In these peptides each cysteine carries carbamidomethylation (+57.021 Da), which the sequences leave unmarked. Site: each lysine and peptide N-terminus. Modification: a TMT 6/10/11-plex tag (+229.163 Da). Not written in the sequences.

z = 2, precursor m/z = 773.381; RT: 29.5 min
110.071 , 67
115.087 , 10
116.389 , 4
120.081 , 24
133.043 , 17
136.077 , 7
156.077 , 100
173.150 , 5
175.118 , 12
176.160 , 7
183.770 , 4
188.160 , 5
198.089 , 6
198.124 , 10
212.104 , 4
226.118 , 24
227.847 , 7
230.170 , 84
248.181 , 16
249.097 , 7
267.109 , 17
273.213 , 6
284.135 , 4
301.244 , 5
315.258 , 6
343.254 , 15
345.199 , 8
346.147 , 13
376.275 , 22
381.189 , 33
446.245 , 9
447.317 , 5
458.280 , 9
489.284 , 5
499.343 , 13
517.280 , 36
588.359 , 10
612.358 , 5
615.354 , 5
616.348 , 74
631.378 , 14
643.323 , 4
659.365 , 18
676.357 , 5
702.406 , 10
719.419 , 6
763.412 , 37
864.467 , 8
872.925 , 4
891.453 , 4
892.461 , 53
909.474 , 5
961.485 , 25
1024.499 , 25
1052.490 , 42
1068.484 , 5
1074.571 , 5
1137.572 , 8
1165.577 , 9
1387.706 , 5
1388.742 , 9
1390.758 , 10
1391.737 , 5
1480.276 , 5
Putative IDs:
1. DTAVFECLPQH	confident, 99%
Modified residues: only the fixed ones; Calculated mass: 1544.7496 Da; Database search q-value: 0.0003; Source protein: Beta-2-glycoprotein 1 (APOH, P02749); Position in protein: 168-178; Taxon: Homo sapiens; Measured neutral mass: 1544.747 Da; Stretches of unproven order: none
Assignments: 110.071 [immonium H], 120.081 [immonium F], 133.043 [immonium C(cam)], 156.077 [y_1], 198.124 [int(PQ-CO)], 226.118 [int(PQ)], 230.170 [tag ion], 267.109 [y_2-NH3], 284.135 [y_2], 345.199 [b_1], 381.189 [y_3], 446.245 [b_2], 489.284 [a_3], 517.280 [b_3], 588.359 [a_4], 616.348 [b_4], 763.412 [b_5], 864.467 [a_6], 892.461 [b_6], 1024.499 [a_7], 1052.490 [b_7], 1165.577 [b_8]

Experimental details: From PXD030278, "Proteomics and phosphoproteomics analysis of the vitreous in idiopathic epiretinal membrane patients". This sample is of Homo sapiens origin. Sample details: material: vitreous humor. Proteolytic enzyme: trypsin. Acquired on Orbitrap Exploris 480 with HCD.